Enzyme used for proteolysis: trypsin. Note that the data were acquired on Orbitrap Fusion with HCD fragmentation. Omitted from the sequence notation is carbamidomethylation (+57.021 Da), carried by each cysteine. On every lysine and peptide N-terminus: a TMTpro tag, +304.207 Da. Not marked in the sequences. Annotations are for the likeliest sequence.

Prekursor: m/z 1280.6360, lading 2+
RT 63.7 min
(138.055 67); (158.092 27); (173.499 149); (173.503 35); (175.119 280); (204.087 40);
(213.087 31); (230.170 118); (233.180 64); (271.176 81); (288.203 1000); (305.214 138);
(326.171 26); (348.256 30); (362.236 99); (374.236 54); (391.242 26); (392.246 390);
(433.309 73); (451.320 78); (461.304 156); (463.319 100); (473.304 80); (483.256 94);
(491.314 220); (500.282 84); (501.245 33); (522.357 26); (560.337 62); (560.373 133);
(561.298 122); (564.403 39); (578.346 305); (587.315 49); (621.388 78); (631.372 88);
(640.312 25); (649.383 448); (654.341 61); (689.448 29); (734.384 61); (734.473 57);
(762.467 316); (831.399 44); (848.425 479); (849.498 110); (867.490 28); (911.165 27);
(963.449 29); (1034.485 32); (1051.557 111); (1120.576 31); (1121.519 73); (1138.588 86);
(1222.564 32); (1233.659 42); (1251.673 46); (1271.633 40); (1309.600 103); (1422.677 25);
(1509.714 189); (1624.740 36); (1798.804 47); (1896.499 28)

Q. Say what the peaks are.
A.
y2: 288.20
y7: 848.43
b4: 649.38
b1: 392.25
b5: 762.47
b3: 578.35
y1: 175.12
b2: 491.31
y14: 1509.71
tag ion: 305.21
b8: 1051.56
b6: 849.50
y12: 1309.60
a2: 463.32
y4-NH3: 483.26
b4-H2O: 631.37
b9: 1138.59
y4: 500.28
y2-NH3: 271.18
b2-H2O: 473.30
a4: 621.39
y10: 1121.52
b3-H2O: 560.34
y6: 734.38
a5: 734.47
y5: 587.32
y17: 1798.80
b10: 1251.67
y7-NH3: 831.40
b10-H2O: 1233.66
p-H2O^2: 1271.63
y15: 1624.74
y9: 1034.49
y11: 1222.56
b9-H2O: 1120.58
internal PD: 213.09
y8: 963.45
y1-NH3: 158.09
internal PDL: 326.17
y13: 1422.68

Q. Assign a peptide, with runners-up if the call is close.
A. SVSAISSDSISTSADNFSPDLR
Certainty: confident, 99%